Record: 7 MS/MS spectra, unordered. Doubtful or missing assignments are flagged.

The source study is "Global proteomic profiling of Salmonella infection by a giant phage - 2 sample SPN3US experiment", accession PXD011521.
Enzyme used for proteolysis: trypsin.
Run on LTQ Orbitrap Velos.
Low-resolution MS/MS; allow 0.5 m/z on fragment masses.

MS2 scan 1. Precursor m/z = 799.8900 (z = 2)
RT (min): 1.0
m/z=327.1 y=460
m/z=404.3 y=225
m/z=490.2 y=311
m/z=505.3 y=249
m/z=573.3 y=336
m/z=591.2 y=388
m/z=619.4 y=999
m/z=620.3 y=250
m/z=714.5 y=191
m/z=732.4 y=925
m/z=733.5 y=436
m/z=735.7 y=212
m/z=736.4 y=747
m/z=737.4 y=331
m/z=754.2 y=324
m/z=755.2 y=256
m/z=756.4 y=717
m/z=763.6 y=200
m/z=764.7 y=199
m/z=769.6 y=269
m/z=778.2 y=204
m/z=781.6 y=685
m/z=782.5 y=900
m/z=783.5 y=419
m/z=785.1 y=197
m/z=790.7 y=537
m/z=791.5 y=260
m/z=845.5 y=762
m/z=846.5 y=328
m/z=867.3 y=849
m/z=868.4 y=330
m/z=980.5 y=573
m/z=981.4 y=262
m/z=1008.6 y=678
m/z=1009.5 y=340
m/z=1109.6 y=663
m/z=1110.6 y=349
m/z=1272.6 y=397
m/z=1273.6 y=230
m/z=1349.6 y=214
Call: [Delta:H(2)C(2)]-NGEYTYIINTTAGR (highly likely, 90%)
Calculated monoisotopic mass: 1597.7736 Da; Order not fixed by the main ion series: N1-E3, T11-R14
Marked peaks: b3 = 327.1, y4 = 404.3, b4 = 490.2, y5 = 505.3, b5-18 = 573.3, b5 = 591.2, y6 = 619.4, y6 M+1 = 620.3, y7-18 = 714.5, y7 = 732.4, y7 M+1 = 733.5, b6-18 = 736.4, b6-18 M+1 = 737.4, b6 = 754.2, parent-18^2+ = 790.7, y8 = 845.5, y8 M+1 = 846.5, b7 = 867.3, b7 M+1 = 868.4, b8 = 980.5, b8 M+1 = 981.4, y9 = 1008.6, y9 M+1 = 1009.5, y10 = 1109.6, y10 M+1 = 1110.6, y11 = 1272.6, y11 M+1 = 1273.6, b12-18 = 1349.6

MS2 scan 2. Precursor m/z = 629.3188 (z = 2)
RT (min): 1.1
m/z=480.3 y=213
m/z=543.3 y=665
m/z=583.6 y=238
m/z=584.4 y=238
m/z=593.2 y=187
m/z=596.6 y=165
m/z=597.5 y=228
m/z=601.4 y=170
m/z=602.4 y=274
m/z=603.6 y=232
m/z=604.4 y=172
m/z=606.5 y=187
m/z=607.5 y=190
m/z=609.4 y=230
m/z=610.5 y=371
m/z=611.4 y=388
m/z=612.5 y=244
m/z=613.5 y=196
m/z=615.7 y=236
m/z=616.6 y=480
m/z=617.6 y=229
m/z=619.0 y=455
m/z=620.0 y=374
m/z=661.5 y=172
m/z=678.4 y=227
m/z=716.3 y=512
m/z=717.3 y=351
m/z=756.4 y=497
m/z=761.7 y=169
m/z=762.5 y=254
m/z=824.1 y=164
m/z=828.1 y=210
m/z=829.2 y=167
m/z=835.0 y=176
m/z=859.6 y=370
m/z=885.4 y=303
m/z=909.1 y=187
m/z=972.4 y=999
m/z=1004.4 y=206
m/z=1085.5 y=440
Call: TAISQ[Deamidated]FEGYIK (almost certain, 99%)
Chemical formula: C58H88N12O19; Calculated monoisotopic mass: 1256.6289 Da; Order not fixed by the main ion series: T1-A2, G8-K11
Marked peaks: y4 = 480.3, y9^2+ = 543.3, y5 = 609.4, y6 = 756.4, y7 = 885.4, y8 = 972.4, y9 = 1085.5

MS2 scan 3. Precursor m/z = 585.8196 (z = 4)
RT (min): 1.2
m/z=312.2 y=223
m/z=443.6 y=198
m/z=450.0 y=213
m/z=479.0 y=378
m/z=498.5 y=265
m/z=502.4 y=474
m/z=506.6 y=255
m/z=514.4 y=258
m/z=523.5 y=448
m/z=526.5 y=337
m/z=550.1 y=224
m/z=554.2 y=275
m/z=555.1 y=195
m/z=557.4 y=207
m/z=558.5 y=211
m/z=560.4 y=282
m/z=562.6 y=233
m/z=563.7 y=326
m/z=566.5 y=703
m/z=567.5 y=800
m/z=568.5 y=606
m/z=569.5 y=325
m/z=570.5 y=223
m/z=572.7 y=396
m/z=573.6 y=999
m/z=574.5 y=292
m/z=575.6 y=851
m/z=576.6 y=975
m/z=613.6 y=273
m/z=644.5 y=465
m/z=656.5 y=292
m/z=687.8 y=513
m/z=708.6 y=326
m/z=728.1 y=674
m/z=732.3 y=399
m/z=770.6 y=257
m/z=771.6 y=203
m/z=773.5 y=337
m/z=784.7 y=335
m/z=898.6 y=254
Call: KPLIISGTNAGSSEVIQ[Deamidated]AAANVAK (more likely than not, 75%) or KPLIISGTNAGSSEVIQAAANVAK picked at isotope +1 (less likely, 5%)
Marked peaks for the leading candidate: b10^2+ = 498.5, y5 = 502.4, y6 = 573.6, y6 M+1 = 574.5, y7 = 644.5, b15^2+ = 728.1, y8 = 773.5, b16^2+ = 784.7

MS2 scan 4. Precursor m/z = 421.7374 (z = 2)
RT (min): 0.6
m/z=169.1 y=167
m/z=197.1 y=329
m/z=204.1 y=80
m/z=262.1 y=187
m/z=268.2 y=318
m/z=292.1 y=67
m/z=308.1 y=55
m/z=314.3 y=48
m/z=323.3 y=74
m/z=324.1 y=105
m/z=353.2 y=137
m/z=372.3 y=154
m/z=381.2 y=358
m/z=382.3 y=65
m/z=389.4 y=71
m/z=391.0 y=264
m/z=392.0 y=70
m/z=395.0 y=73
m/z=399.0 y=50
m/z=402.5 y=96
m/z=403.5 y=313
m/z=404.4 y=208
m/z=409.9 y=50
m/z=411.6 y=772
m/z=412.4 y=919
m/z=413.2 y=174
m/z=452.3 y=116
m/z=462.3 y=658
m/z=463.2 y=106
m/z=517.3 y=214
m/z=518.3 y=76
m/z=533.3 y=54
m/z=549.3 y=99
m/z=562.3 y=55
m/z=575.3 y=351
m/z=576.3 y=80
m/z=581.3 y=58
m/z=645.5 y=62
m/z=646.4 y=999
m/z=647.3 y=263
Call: [Delta:H(2)C(2)]-VAALAESR (more likely than not, 80%)
Marked peaks: a2 = 169.1, b2 = 197.1, y2 = 262.1, b3 = 268.2, a4 = 353.2, b4 = 381.2, b4 M+1 = 382.3, parent-18^2+ = 412.4, b5 = 452.3, y4 = 462.3, y4 M+1 = 463.2, y5 = 575.3, y5 M+1 = 576.3, b6 = 581.3, y6 = 646.4, y6 M+1 = 647.3

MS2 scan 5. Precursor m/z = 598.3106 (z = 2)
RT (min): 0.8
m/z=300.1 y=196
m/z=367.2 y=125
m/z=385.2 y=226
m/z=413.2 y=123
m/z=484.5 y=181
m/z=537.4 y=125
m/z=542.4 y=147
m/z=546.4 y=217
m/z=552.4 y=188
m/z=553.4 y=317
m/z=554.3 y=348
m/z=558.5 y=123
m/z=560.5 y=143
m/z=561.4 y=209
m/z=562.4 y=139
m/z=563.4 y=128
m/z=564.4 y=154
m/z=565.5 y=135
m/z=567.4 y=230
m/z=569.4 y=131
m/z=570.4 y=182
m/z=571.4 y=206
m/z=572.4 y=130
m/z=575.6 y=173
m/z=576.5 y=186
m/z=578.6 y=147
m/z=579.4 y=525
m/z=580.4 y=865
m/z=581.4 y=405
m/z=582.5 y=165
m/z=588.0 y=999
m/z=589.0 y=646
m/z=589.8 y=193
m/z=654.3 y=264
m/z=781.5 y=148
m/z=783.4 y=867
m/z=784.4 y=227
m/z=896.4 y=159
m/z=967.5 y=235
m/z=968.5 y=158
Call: LN[Deamidated]AIETSYVGK (highly likely, 95%)
Chemical formula: C53H86N12O19; Calculated monoisotopic mass: 1194.6132 Da; Order not fixed by the main ion series: L1-N2, S7-K11
Marked peaks: b3 = 300.1, a4 = 385.2, b4 = 413.2, y9^2+ = 484.5, y5 = 553.4, y6 = 654.3, y7 = 783.4, y7 M+1 = 784.4, y8 = 896.4, y9 = 967.5, y9 M+1 = 968.5

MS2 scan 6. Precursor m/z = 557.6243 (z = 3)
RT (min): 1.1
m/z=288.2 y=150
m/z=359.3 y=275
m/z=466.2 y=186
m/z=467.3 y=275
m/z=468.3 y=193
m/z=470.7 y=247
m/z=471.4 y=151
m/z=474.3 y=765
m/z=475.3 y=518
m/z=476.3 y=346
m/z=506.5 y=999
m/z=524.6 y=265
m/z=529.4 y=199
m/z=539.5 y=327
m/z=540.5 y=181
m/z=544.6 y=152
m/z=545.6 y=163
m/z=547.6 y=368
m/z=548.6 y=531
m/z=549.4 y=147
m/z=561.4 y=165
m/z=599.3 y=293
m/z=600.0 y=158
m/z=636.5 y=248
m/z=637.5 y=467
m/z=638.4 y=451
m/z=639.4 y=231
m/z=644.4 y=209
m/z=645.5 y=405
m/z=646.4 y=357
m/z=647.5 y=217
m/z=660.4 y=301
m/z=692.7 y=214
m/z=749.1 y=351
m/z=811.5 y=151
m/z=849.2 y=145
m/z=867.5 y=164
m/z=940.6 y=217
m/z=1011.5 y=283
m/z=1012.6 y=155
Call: VIGQNEAVEAVSN[Deamidated]AIR (almost certain, 98%)
Chemical formula: C70H119N21O26; Calculated monoisotopic mass: 1669.8635 Da; Order not fixed by the main ion series: V1-Q4, N5-V8
Marked peaks: y2 = 288.2, y3 = 359.3, b9^2+ = 470.7, y4 = 474.3, b10^2+ = 506.5, y5 = 561.4, b12^2+ = 599.3, y12^2+ = 637.5, y6 = 660.4, b14^2+ or y13-18^2+ = 692.7, b15^2+ = 749.1, b8 = 811.5, b9 = 940.6, b10 = 1011.5, b10 M+1 = 1012.6

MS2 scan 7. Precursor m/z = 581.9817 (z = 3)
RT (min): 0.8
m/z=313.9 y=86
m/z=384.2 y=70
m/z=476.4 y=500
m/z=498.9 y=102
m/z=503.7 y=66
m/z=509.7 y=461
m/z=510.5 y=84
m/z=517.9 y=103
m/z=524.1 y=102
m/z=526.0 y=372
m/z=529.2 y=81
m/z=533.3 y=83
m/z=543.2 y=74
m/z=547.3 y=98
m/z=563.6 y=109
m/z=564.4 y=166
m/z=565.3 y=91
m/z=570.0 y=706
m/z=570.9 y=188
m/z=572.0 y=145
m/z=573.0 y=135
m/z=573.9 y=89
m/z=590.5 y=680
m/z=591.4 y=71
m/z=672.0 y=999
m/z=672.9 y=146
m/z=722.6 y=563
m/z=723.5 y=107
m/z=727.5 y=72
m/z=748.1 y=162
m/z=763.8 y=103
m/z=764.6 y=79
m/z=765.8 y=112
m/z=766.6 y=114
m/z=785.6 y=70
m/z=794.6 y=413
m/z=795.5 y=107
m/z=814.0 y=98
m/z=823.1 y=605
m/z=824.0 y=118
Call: VGGSTYQ[Deamidated]VPVEVRPVR (highly likely, 90%)
Chemical formula: C77H126N22O24; Calculated monoisotopic mass: 1742.9315 Da; Order not fixed by the main ion series: G3-S4, P9-E11, V12-R16
Marked peaks: y5^2+ = 313.9, b5-18 = 384.2, y8^2+ = 476.4, y9^2+ = 526.0, b6-18 = 547.3, y10^2+ = 590.5, y11^2+ = 672.0, y12^2+ = 722.6, y14^2+ = 794.6, y15^2+ = 823.1